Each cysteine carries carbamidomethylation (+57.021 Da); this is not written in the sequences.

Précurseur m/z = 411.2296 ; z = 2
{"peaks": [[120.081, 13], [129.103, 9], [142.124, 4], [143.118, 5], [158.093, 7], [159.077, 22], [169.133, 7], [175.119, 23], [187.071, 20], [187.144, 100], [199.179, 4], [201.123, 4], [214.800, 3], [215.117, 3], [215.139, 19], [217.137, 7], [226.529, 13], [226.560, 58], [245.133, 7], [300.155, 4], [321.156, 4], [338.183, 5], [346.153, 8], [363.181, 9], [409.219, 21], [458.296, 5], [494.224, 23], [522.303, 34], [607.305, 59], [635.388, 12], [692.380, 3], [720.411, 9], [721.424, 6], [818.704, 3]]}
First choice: DALLAYR (0.85) / DALIAYR (0.15)
Mass alone cannot separate the I and L versions.
Mods: none
Elemental formula: C37H60N10O11
Calculated mass: 820.4443 Da
Precursor mass error: +0.4 ppm
Bonds covered: 5 of 6
Observed mass: 820.445 Da
Annotated peaks, taking the likeliest candidate: y1 at 175.119; y2 at 338.183; y3 at 409.219; y4 at 522.303; y5 at 635.388; b2 at 187.071; b3 at 300.155; y1-NH3 at 158.093; y2-NH3 at 321.156; a2 at 159.077

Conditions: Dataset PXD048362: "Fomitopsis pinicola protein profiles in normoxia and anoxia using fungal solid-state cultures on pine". The sample is from Fomitopsis pinicola. The protease here was trypsin. Measured on Orbitrap Exploris 480.